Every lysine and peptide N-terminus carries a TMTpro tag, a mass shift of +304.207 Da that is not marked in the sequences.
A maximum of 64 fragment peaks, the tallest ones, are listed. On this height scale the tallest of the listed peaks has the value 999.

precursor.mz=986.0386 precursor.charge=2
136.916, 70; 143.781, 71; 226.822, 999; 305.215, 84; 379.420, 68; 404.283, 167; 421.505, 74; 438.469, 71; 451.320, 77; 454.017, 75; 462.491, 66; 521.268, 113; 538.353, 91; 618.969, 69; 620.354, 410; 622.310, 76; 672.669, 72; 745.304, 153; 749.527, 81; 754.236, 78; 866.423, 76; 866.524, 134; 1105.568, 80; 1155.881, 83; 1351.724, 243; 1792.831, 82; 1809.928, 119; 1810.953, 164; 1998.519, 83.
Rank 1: VTDPEQMTNLSK
How sure: very likely, 90%
Modified residues: only the fixed ones
Elemental formula: C72[13C]14H145N17[15N]4O28S
Backbone bonds with an ion: 5 of 11
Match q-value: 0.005
Source protein: Dual-specificity RNA methyltransferase RlmN (rlmN, Q6MPV7)
Species: Bdellovibrio bacteriovorus
Neutral mass: 1970.063 Da
Order not fixed by the main ion series: T2-D3, P4-M7, T8-L10
Peak labels: 620.354 -> b3, 1351.724 -> y9, 404.283 -> b1, 866.524 -> y5, 538.353 -> y2, 305.215 -> tag ion, 451.320 -> y1

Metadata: The sample was prepared from Bdellovibrio bacteriovorus HD100. Sample details: strain: HD100 and K-12 MG1655; material: cell pellet; genotype: wild type; medium: Ca/HEPES buffer. Protease for the digest: trypsin. Instrument: Orbitrap Fusion Lumos.